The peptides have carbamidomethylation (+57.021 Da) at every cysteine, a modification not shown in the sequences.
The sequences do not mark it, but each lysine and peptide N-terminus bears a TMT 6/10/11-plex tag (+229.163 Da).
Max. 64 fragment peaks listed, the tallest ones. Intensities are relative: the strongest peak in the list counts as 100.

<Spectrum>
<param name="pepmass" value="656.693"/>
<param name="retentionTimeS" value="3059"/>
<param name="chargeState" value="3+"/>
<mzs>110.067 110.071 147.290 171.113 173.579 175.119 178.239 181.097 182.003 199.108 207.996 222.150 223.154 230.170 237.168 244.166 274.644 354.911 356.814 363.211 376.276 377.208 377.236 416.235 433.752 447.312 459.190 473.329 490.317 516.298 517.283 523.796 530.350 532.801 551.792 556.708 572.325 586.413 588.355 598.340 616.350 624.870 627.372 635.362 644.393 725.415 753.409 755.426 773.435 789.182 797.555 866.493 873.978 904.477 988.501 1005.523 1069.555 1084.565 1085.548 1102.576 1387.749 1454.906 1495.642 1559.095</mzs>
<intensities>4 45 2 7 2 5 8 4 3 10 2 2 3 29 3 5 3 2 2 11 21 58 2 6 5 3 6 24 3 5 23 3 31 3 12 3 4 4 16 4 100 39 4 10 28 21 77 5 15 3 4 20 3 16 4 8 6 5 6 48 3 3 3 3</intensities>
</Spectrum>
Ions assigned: 376.276 y1 +K, 473.329 y2 +P, 237.168 y2^2+, 530.350 y3 +G, 644.393 y4 +N, 773.435 y5 +E, 904.477 y6 +M, 1005.523 y7 +T, 1102.576 y8 +P, 551.792 y8^2+, 416.235 b2 +GE, 517.283 b3 +T, 616.350 b4 +V, 753.409 b5 +H, 377.208 b5^2+, 866.493 b6 +I, 433.752 b6^2+, 532.801 b8^2+ +PT, 627.372 y4-NH3, 755.426 y5-H2O, 988.501 y7-NH3, 1084.565 y8-H2O, 1085.548 y8-NH3, 598.340 b4-H2O, 523.796 b8-H2O^2+, 588.355 a4, 725.415 a5, 171.113 PT-CO internal, 181.097 PT-H2O internal, 199.108 PT internal, 459.190 PTME internal, 110.071 imm. H, 230.170 cleaved tag
Possible peptides:
1. GETVHIPTMENGPK, confident, 99%
PTMs: only the fixed ones
Monoisotopic mass: 1967.0552 Da
Bonds covered: 12 of 13
Protein: Branched-chain-amino-acid aminotransferase (BCAT1, A0ABI7XPE7)
Residues: 418-431
Neutral mass: 1967.057 Da

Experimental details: The sample was taken from Felis catus. Experimental condition: material: kidney medulla. Proteins were subjected to digestion with trypsin. Instrument for these spectra: Orbitrap Fusion Lumos.